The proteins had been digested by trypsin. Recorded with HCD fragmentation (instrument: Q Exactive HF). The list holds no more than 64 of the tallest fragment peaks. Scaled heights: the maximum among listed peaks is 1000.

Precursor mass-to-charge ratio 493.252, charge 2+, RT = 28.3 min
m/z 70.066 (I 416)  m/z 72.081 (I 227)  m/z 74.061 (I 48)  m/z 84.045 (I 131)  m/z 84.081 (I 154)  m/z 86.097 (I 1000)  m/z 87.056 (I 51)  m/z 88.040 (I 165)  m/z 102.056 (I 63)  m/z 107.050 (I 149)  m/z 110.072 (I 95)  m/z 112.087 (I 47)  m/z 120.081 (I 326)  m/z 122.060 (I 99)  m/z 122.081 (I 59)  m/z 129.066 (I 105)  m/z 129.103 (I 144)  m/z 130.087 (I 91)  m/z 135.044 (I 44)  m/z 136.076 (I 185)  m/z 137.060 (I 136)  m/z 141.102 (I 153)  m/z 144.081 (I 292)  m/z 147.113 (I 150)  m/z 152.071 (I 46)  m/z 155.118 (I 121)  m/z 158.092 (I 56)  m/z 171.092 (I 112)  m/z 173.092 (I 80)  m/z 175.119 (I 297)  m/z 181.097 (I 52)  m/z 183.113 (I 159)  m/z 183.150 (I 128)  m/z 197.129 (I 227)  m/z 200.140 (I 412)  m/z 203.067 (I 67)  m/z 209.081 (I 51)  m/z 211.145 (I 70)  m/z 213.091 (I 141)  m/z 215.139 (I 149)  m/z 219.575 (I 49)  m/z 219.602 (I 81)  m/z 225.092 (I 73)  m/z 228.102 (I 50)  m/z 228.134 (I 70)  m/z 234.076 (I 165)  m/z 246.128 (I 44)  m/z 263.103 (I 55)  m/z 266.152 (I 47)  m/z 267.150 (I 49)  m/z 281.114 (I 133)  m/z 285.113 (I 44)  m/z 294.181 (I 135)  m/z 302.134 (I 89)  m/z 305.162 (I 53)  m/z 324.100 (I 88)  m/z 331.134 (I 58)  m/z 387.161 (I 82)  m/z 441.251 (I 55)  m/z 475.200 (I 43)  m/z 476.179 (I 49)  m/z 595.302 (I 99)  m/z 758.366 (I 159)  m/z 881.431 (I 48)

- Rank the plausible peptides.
    NIYC(cam)LFR (confidence 0.90)

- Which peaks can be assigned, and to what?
  86.10 = Imm-L/I; 87.06 = a1+; 112.09 = Imm-R-NH3; 120.08 = Imm-F; 136.08 = Imm-Y; 158.09 = y1-NH3+; 175.12 = y1+; 200.14 = a2+; 228.13 = b2+; 305.16 = y2-NH3+; 595.30 = y4+; 758.37 = y5+

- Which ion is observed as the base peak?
  The ion Imm-L/I accounts for m/z 86.097: the immonium ion of leucine or isoleucine.

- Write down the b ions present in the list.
  b2.